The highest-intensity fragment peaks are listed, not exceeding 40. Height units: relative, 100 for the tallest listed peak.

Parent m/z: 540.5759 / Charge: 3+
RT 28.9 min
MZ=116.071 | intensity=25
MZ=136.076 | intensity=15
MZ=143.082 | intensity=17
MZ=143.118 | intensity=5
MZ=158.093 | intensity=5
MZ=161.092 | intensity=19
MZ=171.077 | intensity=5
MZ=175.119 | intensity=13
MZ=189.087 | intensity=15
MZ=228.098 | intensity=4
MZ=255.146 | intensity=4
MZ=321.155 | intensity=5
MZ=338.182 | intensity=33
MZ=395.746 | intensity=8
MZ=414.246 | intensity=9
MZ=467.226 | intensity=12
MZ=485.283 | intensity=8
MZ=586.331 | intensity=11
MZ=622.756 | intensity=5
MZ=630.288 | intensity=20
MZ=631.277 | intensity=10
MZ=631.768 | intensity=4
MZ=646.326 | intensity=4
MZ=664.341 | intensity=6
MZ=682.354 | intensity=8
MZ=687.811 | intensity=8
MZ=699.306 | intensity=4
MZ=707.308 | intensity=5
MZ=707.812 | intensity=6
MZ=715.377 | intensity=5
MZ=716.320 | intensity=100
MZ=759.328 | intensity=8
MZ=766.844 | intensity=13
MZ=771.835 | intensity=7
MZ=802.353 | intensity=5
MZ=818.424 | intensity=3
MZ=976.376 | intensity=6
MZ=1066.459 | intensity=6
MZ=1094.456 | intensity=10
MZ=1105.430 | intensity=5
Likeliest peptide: STGLREGC(cam)EYEYR, probability 99%
Mods: carbamidomethylation on C8; Theoretical neutral mass: 1618.7046 Da; Bonds covered: 10 of 12; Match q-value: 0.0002; Observed mass: 1618.706 Da; Order taken from the database: L4-R5, G7-C8
Peak assignments:
mz,ion
136.076,immonium Y
158.093,y1-17
161.092,a2
171.077,b2-18
175.119,y1
189.087,b2
228.098,b3-18
321.155,y2-17
338.182,y2
467.226,y3
622.756,y9-17^2
630.288,y4
687.811,y10^2
707.308,y11-18^2
707.812,y11-17^2
716.320,y11^2
759.328,y5
766.844,y12^2
976.376,y7
1105.430,y8
Probable second peptide in the scan: ELREPGPGAETAAAPR (3+, m/z 541.28): y4 414.246, y5 485.283, y6 586.331, b6 682.354, y7 715.377

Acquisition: Origin (species): Sus scrofa domesticus. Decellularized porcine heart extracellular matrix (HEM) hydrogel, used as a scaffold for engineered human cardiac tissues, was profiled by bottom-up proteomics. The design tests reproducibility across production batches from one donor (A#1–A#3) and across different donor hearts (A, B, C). Sample details: material: decellularized heart extracellular matrix hydrogel. Cleavage enzyme: trypsin. For these measurements the instrument was Q Exactive HF and fragmentation was done by HCD.